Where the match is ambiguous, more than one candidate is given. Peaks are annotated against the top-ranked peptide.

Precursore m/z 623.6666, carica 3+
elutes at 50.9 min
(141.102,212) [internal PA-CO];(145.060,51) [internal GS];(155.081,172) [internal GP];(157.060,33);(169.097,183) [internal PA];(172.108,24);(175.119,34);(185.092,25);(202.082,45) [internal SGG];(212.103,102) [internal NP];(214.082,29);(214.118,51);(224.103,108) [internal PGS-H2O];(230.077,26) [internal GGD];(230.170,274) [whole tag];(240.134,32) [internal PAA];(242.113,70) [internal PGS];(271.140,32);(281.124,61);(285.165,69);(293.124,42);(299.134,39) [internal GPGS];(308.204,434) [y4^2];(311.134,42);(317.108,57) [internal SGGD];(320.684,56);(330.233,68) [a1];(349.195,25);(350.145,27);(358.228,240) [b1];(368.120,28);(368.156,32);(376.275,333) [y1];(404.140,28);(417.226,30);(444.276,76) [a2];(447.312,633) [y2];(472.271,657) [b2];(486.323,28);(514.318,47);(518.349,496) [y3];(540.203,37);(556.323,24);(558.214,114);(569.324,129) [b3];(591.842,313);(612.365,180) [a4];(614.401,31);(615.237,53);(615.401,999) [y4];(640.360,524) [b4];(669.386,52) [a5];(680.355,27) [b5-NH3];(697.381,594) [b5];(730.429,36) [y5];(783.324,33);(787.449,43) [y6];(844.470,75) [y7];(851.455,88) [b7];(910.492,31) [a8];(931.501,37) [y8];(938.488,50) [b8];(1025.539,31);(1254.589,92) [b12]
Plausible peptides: {"(tmt)-QNPAGPGSSGGDPAAK(tmt)": 0.99}
Chemical formula: C73[13C]8H131N21[15N]2O27 | Calculated monoisotopic mass: 1867.9794 Da | Bonds covered: 14 of 15 | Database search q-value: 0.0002 | Source protein: PRKC apoptosis WT1 regulator protein (Pawr, Q925B0) | Protein positions: 31-46 | Organism: Mus musculus | Precursor neutral mass: 1867.978 Da | Residues whose order the peaks leave open: P6-G7

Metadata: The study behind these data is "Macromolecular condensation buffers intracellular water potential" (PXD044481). This sample is of Mus musculus origin. Sample details: material: primary lung fibroblasts; tmt channels: control, hypoosmotic, hyperosmotic, low temperature, high temperature (duplicates) mixed in one run. Digestion: trypsin. MS instrument: Q Exactive | fragmentation: HCD.